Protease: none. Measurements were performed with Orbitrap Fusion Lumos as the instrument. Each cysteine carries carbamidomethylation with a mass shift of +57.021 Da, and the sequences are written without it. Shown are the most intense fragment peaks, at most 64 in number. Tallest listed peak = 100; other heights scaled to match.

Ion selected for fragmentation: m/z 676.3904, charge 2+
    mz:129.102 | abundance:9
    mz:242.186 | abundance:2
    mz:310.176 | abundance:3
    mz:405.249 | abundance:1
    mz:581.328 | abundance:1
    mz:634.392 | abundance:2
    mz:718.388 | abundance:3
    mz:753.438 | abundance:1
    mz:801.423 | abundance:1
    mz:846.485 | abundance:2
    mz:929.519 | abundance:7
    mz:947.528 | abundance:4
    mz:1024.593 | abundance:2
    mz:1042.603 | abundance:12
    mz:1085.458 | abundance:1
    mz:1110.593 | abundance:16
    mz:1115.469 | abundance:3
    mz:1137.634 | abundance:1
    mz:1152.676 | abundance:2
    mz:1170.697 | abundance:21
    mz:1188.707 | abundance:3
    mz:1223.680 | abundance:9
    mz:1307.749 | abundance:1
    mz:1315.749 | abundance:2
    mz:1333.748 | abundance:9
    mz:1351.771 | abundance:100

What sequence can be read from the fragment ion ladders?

The neutral mass calculated from the precursor m/z 676.3904 and charge 2+ is 1350.766 Da.

y ladder, read from the C-terminal end, beginning with water plus a proton (19.018):
y2 310.176: +291.158 = perhaps K + Y (order unknown)
y? 581.328: +271.152 = a stretch that the mass alone does not identify
y? 718.388: +137.060 = H
y? 846.485: +128.097 = K
y? 947.528: +101.043 = T
y? 1110.593: +163.065 = Y
y? 1223.680: +113.087 = L/I
From the last y ion up to MH+: 128.09 = K

The b ladder begins at 1.007 (a proton) and is read from the N-terminus:
b2 242.186: +241.179 = perhaps K + L/I (order unknown)
b3 405.249: +163.063 = Y
b5 634.392: +229.143 = perhaps K + T (order unknown)
b? 929.519: +295.127 = a stretch that the mass alone does not identify
b? 1042.603: +113.084 = L/I
b? 1170.697: +128.094 = K
Gap between the last b ion and the whole peptide (MH+, less water): 163.07 = Y

Across the two ladders, b 929.519 to the complement of y 581.328: 158.07 = perhaps A + S, or G + T (order unknown)

What the steps support is KLYTKH<158.07>LKY; they leave the rest open. L is written for L/I.

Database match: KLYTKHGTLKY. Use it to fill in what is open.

GT accounts for the 158.07 gap (calc. 158.069).
Whole peptide: calculated 1350.766 Da, measured 1350.766.

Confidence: near certain
Peak annotations:
| m/z | ion |
|---|---|
| 310.176 | y2 +KY |
| 581.328 | y5 +GTL |
| 718.388 | y6 +H |
| 846.485 | y7 +K |
| 947.528 | y8 +T |
| 1110.593 | y9 +Y |
| 1223.680 | y10 +L |
| 242.186 | b2 +KL |
| 405.249 | b3 +Y |
| 634.392 | b5 +TK |
| 929.519 | b8 +HGT |
| 1042.603 | b9 +L |
| 1170.697 | b10 +K |
| 753.438 | b6-H2O |
| 1024.593 | b9-H2O |
| 1351.771 | p |